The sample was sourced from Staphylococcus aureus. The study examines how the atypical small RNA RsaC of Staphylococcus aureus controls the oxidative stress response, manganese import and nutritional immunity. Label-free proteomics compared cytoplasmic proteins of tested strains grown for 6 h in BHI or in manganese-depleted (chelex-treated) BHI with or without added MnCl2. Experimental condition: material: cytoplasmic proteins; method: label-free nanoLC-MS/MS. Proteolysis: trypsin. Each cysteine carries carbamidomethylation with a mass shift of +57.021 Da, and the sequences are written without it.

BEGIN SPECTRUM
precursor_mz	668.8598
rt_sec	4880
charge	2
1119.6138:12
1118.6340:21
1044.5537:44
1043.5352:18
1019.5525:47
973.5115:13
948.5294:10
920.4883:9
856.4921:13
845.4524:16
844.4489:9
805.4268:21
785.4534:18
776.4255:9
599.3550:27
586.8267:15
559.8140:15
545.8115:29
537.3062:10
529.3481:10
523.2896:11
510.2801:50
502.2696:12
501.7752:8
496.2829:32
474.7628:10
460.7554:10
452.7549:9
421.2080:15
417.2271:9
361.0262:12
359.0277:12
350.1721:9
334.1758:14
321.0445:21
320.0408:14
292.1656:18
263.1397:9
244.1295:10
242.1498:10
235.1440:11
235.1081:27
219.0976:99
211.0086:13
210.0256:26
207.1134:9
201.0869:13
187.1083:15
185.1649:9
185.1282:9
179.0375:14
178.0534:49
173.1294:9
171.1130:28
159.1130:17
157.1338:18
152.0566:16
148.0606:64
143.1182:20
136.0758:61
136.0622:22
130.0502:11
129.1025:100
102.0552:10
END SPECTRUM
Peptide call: DKKQVSVYAVAE
ID confidence: 99%
Formula: C59H97N15O20 | Error: +1.2 ppm | Share of listed intensity explained: 36% | Protein match: Large ribosomal subunit protein bL27 (rpmA, Q931Q3) | Protein positions: 83-94 | Species: Staphylococcus aureus | Precursor neutral mass: 1335.705 Da | Stretches of unproven order: D1-K2, K3-V5, S6-V7
Fragment matches: 102.0552 is immonium E | 130.0502 is y1-H2O | 136.0758 is immonium Y | 148.0606 is y1 | 201.0869 is y2-H2O | 219.0976 is y2 | 242.1498 is int. AVA | 244.1295 is b2 | 334.1758 is int. VYA | 350.1721 is int. SVY | 421.2080 is int. SVYA | 474.7628 is b8++ | 510.2801 is b9++ | 559.8140 is b10++ | 599.3550 is b5 | 785.4534 is b7 | 1019.5525 is b9